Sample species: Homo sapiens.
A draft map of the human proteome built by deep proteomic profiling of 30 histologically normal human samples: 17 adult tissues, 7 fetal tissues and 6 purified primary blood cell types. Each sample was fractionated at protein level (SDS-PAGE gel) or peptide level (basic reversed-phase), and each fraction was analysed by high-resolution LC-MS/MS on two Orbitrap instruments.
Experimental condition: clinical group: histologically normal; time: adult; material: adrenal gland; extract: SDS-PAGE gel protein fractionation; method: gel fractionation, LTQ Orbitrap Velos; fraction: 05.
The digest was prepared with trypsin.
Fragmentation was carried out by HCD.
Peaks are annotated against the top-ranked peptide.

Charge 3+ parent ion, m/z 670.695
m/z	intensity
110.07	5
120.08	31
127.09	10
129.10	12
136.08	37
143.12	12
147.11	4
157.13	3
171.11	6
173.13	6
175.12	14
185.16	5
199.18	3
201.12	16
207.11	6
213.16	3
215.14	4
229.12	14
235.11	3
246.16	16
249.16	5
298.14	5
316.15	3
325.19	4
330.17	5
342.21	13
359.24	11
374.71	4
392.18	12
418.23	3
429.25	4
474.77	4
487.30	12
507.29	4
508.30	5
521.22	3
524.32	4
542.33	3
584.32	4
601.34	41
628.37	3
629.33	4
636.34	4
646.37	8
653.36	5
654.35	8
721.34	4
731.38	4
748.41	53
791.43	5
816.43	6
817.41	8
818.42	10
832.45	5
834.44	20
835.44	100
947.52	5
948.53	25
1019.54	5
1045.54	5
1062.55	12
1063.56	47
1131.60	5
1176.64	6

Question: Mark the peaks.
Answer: y1 +R at 175.12 | y2 +A at 246.16 | y3 +I at 359.24 | y4 +Q at 487.30 | y5 +N at 601.34 | y6 +F at 748.41 | y6^2 at 374.71 | y7 +S at 835.44 | y7^2 at 418.23 | y8 +L at 948.53 | y8^2 at 474.77 | y9 +D at 1063.56 | y10 +L at 1176.64 | b3 +[Carbamyl]-GLK at 342.21 | b4 +S at 429.25 | b5 +L at 542.33 | b7 +EY at 834.44 | b8 +L at 947.52 | b9 +D at 1062.55 | y5-NH3 at 584.32 | y6-NH3 at 731.38 | y7-NH3 at 818.42 | b3-NH3 at 325.19 | b5-H2O at 524.32 | b6-H2O at 653.36 | b6-NH3 at 654.35 | b7-H2O at 816.43 | b7-NH3 at 817.41 | SL-CO internal at 173.13 | SL internal at 201.12 | SF-CO internal at 207.11 | LD internal at 229.12 | SF internal at 235.11 | DLS-H2O internal at 298.14 | DLS internal at 316.15 | SLE internal at 330.17 | YLD internal at 392.18 | EYLD internal at 521.22 | immonium F at 120.08 | immonium Y at 136.08

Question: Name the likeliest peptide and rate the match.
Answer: [Carbamyl]-GLKSLEYLDLSFNQIAR
Estimated probability: 0.95